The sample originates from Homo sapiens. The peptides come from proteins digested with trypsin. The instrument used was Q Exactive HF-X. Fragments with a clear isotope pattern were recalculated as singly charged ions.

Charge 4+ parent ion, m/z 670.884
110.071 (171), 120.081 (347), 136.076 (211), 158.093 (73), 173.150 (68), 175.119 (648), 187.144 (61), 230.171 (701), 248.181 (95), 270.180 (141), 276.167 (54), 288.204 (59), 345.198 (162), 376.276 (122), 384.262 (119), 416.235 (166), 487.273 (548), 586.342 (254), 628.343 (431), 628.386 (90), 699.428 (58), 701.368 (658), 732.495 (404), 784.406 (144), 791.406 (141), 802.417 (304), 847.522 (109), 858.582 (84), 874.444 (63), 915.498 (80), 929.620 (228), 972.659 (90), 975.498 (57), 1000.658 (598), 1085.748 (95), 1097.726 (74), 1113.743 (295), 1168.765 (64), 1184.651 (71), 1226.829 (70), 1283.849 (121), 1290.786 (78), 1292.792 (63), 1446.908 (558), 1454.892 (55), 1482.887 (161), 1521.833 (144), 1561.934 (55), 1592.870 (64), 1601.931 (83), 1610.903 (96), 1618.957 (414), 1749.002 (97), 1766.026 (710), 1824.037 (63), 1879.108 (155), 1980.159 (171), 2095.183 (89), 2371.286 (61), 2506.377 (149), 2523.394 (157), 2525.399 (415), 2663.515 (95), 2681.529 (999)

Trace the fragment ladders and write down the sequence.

Neutral mass 2679.507 Da (precursor m/z 670.884, 4+).

y ions: C-terminus first, starting mass water plus a proton (19.018):
y1 175.119: +156.101 = R
y2 276.167: +101.048 = T
y4 732.495: +456.328 = a gap that may be K(+229.16) + V (this step gives no order)
y5 847.522: +115.027 = D
y 1446.908: +599.386 = a stretch that the mass alone does not identify
y 1561.934: +115.026 = D
y 1618.957: +57.023 = G
y 1766.026: +147.069 = F
y 1879.108: +113.082 = L/I
y 1980.159: +101.051 = T
y 2095.183: +115.024 = D
MH+ exceeds the last y ion by 585.33, corresponding to a stretch that the mass alone does not identify

b-ion ladder, read starting at the N-terminus, from a single proton (1.007):
b1 345.198: +344.191 = D with the terminal +229.16
b2 416.235: +71.037 = A
b3 487.273: +71.038 = A
b4 586.342: +99.069 = V
b5 701.368: +115.026 = D
b6 802.417: +101.049 = T
b7 915.498: +113.081 = L/I

These singly charged ions give only part of the sequence: (+229.16)-DAAVDTLFGD[gap 599.386]D[gap 456.328]TR. Leu and Ile weigh the same, so both are written L.

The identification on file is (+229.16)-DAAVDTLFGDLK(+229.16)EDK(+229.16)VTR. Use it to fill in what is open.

The gap of 599.386 is LK(+229.16)E, calculated 599.385.
The gap of 456.328 is K(+229.16)V, calculated 456.326.
Its calculated mass is 2679.505 Da, and the precursor gives 2679.507.

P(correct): 99%
Labelled peaks: 1766.026 -> y11, 230.171 -> cleaved tag, 701.368 -> b5, 175.119 -> y1, 1446.908 -> y8, 487.273 -> b3, 1618.957 -> y10, 732.495 -> y4, 120.081 -> imm. F, 802.417 -> b6, 586.342 -> b4, 1980.159 -> y13, 416.235 -> b2, 345.198 -> b1, 1879.108 -> y12, 784.406 -> b6-H2O, 847.522 -> y5, 1749.002 -> y11-NH3, 2095.183 -> y14, 1601.931 -> y10-NH3, 915.498 -> b7, 158.093 -> y1-NH3, 1561.934 -> y9, 276.167 -> y2